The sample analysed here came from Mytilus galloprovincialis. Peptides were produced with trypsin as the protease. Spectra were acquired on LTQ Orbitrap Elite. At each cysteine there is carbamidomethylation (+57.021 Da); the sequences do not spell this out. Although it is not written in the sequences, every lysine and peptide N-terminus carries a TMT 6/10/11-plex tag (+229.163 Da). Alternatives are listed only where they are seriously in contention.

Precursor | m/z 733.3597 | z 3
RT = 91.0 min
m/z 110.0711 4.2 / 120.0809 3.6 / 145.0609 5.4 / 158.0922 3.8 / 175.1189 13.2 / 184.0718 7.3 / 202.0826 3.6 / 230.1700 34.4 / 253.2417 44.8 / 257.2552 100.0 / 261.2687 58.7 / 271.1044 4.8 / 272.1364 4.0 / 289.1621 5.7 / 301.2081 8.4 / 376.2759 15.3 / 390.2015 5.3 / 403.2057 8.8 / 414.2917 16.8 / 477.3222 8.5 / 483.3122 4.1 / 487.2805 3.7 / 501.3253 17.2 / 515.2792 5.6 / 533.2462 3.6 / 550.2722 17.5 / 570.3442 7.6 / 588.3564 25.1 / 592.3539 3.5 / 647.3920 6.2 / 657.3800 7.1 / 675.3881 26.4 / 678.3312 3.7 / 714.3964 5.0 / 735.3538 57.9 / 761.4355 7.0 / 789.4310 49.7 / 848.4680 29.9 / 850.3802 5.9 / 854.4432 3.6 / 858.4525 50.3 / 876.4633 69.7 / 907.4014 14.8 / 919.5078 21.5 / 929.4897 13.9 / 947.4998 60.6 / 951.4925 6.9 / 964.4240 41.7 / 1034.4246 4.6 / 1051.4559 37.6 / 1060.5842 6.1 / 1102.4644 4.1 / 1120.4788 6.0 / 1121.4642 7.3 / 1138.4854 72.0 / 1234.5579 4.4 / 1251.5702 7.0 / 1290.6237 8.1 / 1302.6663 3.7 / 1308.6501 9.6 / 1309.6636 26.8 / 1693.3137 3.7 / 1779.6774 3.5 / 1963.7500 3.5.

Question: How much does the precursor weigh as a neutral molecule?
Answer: Applying (m/z − 1.00728) × 3 yields 2197.057 Da.

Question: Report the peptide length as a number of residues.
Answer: It has 21 residues.

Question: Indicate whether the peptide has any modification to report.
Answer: No reportable modification.

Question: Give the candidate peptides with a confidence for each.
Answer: ALSSSGGSALSSGGDGQFNNR [very strong, 99%]

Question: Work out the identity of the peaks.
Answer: 175.1189 y1; 289.1621 y2; 403.2057 y3; 550.2722 y4; 678.3312 y5; 735.3538 y6; 850.3802 y7; 907.4014 y8; 964.4240 y9; 1051.4559 y10; 1138.4854 y11; 1251.5702 y12; 301.2081 b1; 414.2917 b2; 501.3253 b3; 588.3564 b4; 675.3881 b5; 789.4310 b7; 876.4633 b8; 947.4998 b9; 1060.5842 b10; 158.0922 y1-NH3; 272.1364 y2-NH3; 533.2462 y4-NH3; 1034.4246 y10-NH3; 1120.4788 y11-H2O; 1121.4642 y11-NH3; 483.3122 b3-H2O; 570.3442 b4-H2O; 657.3800 b5-H2O; 714.3964 b6-H2O; 858.4525 b8-H2O; 929.4897 b9-H2O; 647.3920 a5; 761.4355 a7; 848.4680 a8; 919.5078 a9; 145.0609 internal-SG; 184.0718 internal-SGG-H2O; 202.0826 internal-SGG; 120.0809 immonium F; 230.1700 intact tag